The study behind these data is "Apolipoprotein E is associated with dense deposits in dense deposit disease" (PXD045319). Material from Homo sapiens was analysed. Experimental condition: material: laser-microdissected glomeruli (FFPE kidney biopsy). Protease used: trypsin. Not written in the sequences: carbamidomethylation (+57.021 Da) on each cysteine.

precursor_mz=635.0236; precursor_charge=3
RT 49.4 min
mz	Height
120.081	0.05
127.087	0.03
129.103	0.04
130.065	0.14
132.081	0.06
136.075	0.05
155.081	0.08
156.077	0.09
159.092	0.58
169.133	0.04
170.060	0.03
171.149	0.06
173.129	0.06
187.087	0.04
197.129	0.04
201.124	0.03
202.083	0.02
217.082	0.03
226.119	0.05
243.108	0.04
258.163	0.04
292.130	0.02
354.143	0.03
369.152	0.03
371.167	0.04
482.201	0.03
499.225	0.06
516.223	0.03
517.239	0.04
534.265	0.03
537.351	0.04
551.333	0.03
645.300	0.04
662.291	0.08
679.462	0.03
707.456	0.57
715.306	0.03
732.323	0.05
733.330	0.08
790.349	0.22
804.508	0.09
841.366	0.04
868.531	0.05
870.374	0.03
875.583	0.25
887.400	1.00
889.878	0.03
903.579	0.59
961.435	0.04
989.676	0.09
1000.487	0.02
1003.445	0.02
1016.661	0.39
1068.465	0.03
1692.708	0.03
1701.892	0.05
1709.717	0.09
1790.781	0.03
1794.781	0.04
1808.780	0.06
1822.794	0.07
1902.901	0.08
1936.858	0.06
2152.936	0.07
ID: RPGIIVAPVLPGAYQQSH (0.99)
Modified residues: none
Elemental formula: C87H139N25O23
Monoisotopic mass: 1902.0476 Da
Explained intensity: 64%
Bond coverage: 12 of 17
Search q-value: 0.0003
From protein: Isoform 2 of Nebulette (NEBL, O76041-2)
Cleavage: one end was not made by the enzyme
Labelled peaks:
156.077,y1
243.108,y2
371.167,y3
499.225,y4
662.291,y5
733.330,y6
790.349,y7
887.400,y8
1000.487,y9
537.351,b5
707.456,b7
804.508,b8
903.579,b9
1016.661,b10
354.143,y3-17
482.201,y4-17
870.374,y8-17
679.462,a7
875.583,a9
127.087,int. PG-28
155.081,int. PG
169.133,int. PV-28
197.129,int. PV
226.119,int. PGA
292.130,int. YQ
517.239,int. PGAYQ
645.300,int. PGAYQQ
136.075,immonium Y